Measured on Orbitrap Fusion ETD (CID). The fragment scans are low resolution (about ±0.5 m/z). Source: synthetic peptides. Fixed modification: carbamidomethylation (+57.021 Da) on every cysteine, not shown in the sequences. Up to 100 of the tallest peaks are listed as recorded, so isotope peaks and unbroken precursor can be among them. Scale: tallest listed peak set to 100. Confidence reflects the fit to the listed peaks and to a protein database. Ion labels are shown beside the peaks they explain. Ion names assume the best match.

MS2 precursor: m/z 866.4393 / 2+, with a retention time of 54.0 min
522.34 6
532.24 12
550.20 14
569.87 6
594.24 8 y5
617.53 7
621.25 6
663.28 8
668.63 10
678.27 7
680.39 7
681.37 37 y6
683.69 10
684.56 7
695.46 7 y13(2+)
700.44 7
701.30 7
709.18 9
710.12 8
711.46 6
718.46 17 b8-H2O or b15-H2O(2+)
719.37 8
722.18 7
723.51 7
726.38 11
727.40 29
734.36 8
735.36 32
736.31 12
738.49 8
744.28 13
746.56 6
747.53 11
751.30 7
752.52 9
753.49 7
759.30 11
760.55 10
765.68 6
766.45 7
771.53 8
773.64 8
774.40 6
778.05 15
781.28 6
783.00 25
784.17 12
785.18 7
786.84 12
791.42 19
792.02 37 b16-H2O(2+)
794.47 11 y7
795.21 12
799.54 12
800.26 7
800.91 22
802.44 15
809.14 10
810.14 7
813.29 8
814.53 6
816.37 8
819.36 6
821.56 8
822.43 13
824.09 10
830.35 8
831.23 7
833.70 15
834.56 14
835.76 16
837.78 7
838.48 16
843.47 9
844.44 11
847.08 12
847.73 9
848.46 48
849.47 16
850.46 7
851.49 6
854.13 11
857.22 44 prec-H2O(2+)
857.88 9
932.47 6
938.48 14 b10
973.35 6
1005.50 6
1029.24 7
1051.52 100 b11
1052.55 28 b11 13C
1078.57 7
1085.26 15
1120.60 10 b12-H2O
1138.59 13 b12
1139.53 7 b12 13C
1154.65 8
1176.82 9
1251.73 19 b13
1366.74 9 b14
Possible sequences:
#1 ALGTAAHNMAISLDSFL, probability 0.99
Mods: none | Monoisotopic mass: 1730.8662 Da | Precursor mass error: -1.2 ppm | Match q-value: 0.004 | Cleavage: one end was not made by the enzyme